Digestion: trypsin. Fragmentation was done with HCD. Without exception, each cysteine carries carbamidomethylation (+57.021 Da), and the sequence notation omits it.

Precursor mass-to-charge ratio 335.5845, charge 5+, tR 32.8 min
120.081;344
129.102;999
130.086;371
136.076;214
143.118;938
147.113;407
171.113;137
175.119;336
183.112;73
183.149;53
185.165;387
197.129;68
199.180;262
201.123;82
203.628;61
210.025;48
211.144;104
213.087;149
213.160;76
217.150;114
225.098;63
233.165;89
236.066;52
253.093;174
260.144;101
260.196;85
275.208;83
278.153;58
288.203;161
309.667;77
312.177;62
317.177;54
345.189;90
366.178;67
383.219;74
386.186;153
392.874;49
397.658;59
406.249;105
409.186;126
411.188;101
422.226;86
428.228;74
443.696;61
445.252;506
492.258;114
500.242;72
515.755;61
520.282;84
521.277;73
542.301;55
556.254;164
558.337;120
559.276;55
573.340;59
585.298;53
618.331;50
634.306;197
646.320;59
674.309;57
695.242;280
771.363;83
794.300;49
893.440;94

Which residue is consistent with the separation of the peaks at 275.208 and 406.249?
Gap of 131.041 observed, consistent with residue mass 131.040 for methionine (M).

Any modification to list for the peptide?
No modifications to list.

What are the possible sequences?
GLVLDHGARHPDMKK - 99%

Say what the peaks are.
y1-H2O = 129.102 | y1-NH3 = 130.086 | a2 = 143.118 | y1 = 147.113 | b2 = 171.113 | y3 2+ = 203.628 | y2 = 275.208 | y5 2+ = 309.667 | int LDH = 366.178 | y10 3+ = 392.874 | y3 = 406.249 | int HGAR = 422.226 | y9 2+ = 520.282 | y4 = 521.277 | y5 = 618.331 | y11 2+ = 646.320

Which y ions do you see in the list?
y1, y2, y3, y4, y5, y9, y10 and y11.